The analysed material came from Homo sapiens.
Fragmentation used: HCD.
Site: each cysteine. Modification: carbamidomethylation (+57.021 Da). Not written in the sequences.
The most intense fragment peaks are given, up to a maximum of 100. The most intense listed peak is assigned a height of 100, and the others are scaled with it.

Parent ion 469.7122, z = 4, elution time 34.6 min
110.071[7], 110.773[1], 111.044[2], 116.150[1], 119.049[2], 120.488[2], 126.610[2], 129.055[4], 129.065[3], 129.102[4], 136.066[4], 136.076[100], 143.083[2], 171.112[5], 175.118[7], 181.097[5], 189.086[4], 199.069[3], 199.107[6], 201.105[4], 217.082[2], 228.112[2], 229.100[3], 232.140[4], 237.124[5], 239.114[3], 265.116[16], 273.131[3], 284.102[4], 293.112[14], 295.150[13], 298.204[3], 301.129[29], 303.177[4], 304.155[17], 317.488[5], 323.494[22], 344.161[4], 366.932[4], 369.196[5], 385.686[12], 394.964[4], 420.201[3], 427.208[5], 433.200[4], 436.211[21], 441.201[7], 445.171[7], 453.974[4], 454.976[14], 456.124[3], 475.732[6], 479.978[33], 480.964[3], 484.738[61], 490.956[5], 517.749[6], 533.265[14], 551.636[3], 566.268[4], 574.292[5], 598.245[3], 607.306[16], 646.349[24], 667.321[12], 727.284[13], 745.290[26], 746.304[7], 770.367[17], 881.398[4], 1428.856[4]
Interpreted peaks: y1 (175.118), y2 (232.140), y3 (369.196), y5 (607.306), y5^2 (304.155), y6 (770.367), y6^2 (385.686), y7^2 (436.211), y8^2 (484.738), y8^3 (323.494), y9^2 (566.268), b2 (301.129), b4^2 (265.116), b6 (745.290), y5-H2O^2 (295.150), y7-H2O^2 (427.208), y8-H2O^2 (475.732), b5-H2O (598.245), b6-H2O (727.284), a2 (273.131), int PT-CO (171.112), int PT-H2O (181.097), int SE-CO (189.086), int SE-H2O (199.069), int PT (199.107), int PM-CO (201.105), int SE (217.082), int PM (229.100), int HT (239.114), int EY (293.112), int PMSE (445.171), imm H (110.071), imm Y (136.076)
Rank 1: YHPMSEYPTYHTHGR (0.99)
Modified residues: none
Calculated monoisotopic mass: 1874.8159 Da
Matched intensity: 68%
Measured neutral mass: 1874.820 Da
Order taken from the database: Y1-H2, P3-M4, S5-E6, H11-T12